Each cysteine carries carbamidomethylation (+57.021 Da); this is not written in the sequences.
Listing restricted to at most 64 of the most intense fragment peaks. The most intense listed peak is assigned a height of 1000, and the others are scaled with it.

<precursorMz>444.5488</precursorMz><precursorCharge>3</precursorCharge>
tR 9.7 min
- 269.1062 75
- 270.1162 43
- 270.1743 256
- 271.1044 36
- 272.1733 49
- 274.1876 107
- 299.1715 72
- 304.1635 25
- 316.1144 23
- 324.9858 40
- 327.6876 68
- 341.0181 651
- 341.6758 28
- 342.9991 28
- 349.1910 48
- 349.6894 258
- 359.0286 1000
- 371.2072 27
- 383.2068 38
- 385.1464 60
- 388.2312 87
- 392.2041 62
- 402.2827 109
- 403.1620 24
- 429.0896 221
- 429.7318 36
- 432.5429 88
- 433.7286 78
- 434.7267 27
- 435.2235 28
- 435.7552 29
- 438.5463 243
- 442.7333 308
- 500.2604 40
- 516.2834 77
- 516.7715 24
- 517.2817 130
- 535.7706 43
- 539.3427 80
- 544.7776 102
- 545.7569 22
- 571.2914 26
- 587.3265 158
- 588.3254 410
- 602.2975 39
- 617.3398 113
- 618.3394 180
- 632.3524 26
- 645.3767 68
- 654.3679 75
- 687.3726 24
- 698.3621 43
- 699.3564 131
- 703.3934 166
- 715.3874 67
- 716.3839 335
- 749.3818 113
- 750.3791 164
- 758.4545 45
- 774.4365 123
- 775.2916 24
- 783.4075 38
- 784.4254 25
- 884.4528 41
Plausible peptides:
#1 QDGFTEDHKVR	almost certain
Mods: none
Elemental formula: C56H86N18O20
Calculated monoisotopic mass: 1330.6266 Da
Share of listed intensity explained: 23%
Backbone bonds with an ion: 8 of 10
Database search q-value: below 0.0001
Neutral mass: 1330.625 Da
Order taken from the database: G3-F4, V10-R11
Peak assignments:
| m/z | ion |
|---|---|
| 274.19 | y2+ |
| 402.28 | y3+ |
| 539.34 | y4+ |
| 270.17 | y4++ |
| 654.37 | y5+ |
| 327.69 | y5++ |
| 783.41 | y6+ |
| 884.45 | y7+ |
| 442.73 | y7++ |
| 544.78 | y9++ |
| 602.30 | y10++ |
| 383.21 | y6-H2O++ |
| 433.73 | y7-H2O++ |
| 535.77 | y9-H2O++ |
| 775.29 | b7-H2O+ |
| 438.55 | p-H2O+++ |
Probably mixed in: GLQAQNVR (2+), giving b3+ 299.17, y3+ 388.23, y5+ 587.33, y6+ 715.39

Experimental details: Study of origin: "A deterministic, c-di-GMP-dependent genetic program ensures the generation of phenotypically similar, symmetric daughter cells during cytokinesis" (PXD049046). The sample material stems from Myxococcus xanthus. Peptides were produced with trypsin as the protease. Acquisition details: instrument Orbitrap Exploris 480, fragmentation HCD.